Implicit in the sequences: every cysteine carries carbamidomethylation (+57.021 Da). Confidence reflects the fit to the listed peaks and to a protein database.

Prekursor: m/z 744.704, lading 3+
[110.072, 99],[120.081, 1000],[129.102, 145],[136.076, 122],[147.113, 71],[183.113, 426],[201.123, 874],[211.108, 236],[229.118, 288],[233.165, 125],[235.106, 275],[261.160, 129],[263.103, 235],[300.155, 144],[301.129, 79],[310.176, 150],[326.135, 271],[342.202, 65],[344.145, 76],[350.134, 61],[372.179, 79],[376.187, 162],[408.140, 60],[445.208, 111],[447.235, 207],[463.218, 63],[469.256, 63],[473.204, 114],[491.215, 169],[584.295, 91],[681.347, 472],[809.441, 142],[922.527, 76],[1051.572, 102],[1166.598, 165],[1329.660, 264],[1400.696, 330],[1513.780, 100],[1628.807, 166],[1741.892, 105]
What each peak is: 147.113 (y1) | 310.176 (y2) | 447.235 (y3) | 584.295 (y4) | 681.347 (y5) | 809.441 (y6) | 922.527 (y7) | 1051.572 (y8) | 1166.598 (y9) | 1329.660 (y10) | 1400.696 (y11) | 1513.780 (y12) | 1628.807 (y13) | 1741.892 (y14) | 229.118 (b2) | 344.145 (b3) | 491.215 (b4) | 129.102 (y1-H2O) | 211.108 (b2-H2O) | 326.135 (b3-H2O) | 473.204 (b4-H2O) | 201.123 (a2) | 463.218 (a4) | 233.165 (int FL-CO) | 235.106 (int AY) | 261.160 (int FL) | 263.103 (int DF) | 300.155 (int DIA) | 301.129 (int HY) | 342.202 (int LDI) | 350.134 (int AYD) | 372.179 (int PHH) | 376.187 (int DFL) | 408.140 (int YDE) | 110.072 (H immonium) | 120.081 (F immonium) | 136.076 (Y immonium)
Possible identities:
1) EVDFLDIAYDEIKPHHYK | almost certain, 99%
Modifications: none | Molecular formula: C104H150N24O31 | Calculated monoisotopic mass: 2231.0899 Da | Backbone bonds with an ion: 16 of 17 | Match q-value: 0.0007 | Precursor neutral mass: 2231.090 Da

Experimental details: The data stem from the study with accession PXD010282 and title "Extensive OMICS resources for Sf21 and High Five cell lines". Organisms in this study: Spodoptera frugiperda and Trichoplusia ni. The sample: strain: Sf21; material: cells; extract: tryptic peptides, high pH reversed-phase prefractionated; method: MaxQuant Andromeda peak list, HCD FTMS. Digested with trypsin. Charge deconvolution was applied to those fragments whose charge was readable.